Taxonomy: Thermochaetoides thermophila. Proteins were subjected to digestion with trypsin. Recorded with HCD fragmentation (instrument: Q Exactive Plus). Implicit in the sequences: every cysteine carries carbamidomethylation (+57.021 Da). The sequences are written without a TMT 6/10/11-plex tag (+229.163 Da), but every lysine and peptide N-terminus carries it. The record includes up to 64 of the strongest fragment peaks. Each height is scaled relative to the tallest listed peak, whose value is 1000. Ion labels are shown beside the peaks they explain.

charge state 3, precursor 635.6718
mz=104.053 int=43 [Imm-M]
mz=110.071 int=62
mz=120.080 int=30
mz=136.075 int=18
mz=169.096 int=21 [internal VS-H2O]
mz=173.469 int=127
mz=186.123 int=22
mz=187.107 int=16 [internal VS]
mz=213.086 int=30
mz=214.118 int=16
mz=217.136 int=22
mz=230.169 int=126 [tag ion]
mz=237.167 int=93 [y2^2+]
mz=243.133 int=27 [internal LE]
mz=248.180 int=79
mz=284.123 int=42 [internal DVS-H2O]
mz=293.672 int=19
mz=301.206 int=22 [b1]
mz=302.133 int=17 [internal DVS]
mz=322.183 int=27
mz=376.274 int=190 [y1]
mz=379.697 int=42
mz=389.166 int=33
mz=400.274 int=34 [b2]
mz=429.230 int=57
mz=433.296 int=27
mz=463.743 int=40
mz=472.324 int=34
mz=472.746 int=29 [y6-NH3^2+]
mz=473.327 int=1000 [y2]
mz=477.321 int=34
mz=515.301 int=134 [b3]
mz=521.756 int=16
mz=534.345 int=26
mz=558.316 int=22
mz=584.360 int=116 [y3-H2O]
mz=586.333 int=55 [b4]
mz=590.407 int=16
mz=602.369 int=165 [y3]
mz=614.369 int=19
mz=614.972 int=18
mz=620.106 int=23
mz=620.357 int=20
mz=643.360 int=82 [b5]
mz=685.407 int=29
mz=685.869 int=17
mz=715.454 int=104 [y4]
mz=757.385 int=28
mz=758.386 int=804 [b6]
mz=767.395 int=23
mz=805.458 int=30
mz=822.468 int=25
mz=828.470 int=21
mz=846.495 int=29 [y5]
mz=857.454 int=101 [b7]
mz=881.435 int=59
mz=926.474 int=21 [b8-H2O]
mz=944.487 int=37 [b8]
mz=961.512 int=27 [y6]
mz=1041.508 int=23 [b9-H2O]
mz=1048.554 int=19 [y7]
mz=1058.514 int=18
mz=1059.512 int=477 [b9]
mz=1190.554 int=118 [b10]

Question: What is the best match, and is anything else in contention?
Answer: AVDAGDVSDMLEPK
How sure: 99%
Alternative assignments: nothing close

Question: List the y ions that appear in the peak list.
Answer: y1, y2, y3, y4, y5, y6 and y7.

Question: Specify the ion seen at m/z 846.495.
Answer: m/z 846.495 is assigned as y5, that is, the last 5 residues (MLEPK), charge 1+.

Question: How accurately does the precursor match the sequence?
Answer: From the calculated m/z, 635.6728, an error of -1.6 ppm follows.

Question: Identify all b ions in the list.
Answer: b1, b2, b3, b4, b5, b6, b7, b8, b9 and b10.